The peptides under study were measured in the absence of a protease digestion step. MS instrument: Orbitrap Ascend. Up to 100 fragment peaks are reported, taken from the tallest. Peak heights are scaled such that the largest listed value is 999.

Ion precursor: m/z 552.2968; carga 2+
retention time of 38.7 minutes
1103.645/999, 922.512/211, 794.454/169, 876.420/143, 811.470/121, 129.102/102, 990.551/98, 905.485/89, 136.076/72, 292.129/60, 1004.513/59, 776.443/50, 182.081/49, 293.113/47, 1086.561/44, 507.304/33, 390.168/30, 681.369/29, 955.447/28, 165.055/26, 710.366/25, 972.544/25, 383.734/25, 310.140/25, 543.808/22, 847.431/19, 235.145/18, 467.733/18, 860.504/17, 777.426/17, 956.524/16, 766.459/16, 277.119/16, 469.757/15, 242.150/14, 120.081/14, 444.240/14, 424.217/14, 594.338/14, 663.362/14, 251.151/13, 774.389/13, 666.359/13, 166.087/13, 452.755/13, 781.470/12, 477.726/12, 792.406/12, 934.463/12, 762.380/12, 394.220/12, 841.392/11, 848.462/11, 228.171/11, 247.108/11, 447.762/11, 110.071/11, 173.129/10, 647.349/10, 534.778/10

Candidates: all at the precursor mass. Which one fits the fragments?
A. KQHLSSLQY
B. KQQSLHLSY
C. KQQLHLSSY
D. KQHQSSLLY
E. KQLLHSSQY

Best fit: A
Tally of matched b and y ions: 11 for A, 4 for B, 4 for C, 6 for D and 6 for E.

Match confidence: very strong
Annotation: 182.081 y1 | 310.140 y2 | 710.366 y6 | 847.431 y7 | 424.217 y7²⁺ | 394.220 b3 | 507.304 b4 | 594.338 b5 | 681.369 b6 | 794.454 b7 | 922.512 b8 | 292.129 y2-H2O | 293.113 y2-NH3 | 663.362 b6-H2O | 776.443 b7-H2O | 777.426 b7-NH3 | 905.485 b8-NH3 | 452.755 b8-H2O²⁺ | 766.459 a7 | 110.071 immonium H | 136.076 immonium Y